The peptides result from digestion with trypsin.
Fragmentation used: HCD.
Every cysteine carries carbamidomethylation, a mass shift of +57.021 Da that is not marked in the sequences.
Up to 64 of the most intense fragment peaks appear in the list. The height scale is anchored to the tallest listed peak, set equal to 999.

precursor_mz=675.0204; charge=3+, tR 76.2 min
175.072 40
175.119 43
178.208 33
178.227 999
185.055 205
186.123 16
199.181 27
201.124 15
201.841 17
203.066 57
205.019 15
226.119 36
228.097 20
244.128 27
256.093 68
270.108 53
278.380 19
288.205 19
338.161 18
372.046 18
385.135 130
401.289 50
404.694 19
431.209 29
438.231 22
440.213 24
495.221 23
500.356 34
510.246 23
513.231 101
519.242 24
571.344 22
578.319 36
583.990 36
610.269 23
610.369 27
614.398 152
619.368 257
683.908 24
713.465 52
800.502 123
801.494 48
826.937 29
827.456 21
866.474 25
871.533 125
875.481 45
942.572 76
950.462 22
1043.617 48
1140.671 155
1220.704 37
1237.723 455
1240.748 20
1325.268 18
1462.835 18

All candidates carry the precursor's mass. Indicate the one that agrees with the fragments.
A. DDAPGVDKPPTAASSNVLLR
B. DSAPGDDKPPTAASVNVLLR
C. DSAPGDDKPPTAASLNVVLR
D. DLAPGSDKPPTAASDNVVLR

Which one? B, DSAPGDDKPPTAASVNVLLR. Totals of matched b and y ions: 5 for A, 15 for B, 13 for C and 2 for D.

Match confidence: 0.99
Matched peaks: 175.119 (y1), 288.205 (y2), 401.289 (y3), 500.356 (y4), 614.398 (y5), 713.465 (y6), 800.502 (y7), 871.533 (y8), 942.572 (y9), 1043.617 (y10), 1140.671 (y11), 1237.723 (y12), 619.368 (y12 2+), 875.481 (y17 2+), 583.990 (y17 3+), 203.066 (b2), 1220.704 (y12-NH3), 610.369 (y12-H2O 2+), 1462.835 (y14-H2O), 866.474 (y17-H2O 2+), 185.055 (b2-H2O), 256.093 (b3-H2O), 175.072 (a2), 226.119 (internal-APG), 244.128 (internal-DK), 270.108 (internal-PGD), 385.135 (internal-PGDD), 438.231 (internal-DKPP), 513.231 (internal-PGDDK)